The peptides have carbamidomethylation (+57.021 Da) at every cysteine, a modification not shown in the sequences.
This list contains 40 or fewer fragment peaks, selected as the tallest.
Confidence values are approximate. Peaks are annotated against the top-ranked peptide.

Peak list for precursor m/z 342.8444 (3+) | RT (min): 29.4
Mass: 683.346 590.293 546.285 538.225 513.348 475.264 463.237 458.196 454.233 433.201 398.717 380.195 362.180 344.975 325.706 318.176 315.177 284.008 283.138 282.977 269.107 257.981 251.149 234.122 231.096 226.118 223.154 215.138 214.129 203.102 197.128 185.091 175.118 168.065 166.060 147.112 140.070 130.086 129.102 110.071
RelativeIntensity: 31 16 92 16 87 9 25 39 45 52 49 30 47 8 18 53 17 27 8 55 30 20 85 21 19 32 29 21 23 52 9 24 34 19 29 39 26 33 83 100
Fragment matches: 147.112 [y1 +K]; 318.176 [y3 +GN]; 433.201 [y4 +D]; 546.285 [y5 +L]; 683.346 [y6 +H]; 398.717 [y7²⁺ +L]; 463.237 [y8²⁺ +E]; 231.096 [b2 +TE]; 129.102 [y1-H2O]; 130.086 [y1-NH3]; 454.233 [y8-H2O²⁺]; 203.102 [a2]; 223.154 [LH-CO internal]; 251.149 [LH internal]; 110.071 [imm(H)]
ID: TELHLDGNK
Assignment confidence: high
Elemental formula: C43H71N13O16 | Calculated mass: 1025.5142 Da | Bond coverage: 7 of 8 | Protein's organism: Homo sapiens | Order not shown by the fragments: G7-N8

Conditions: Organism: Homo sapiens. Fragmentation used: HCD.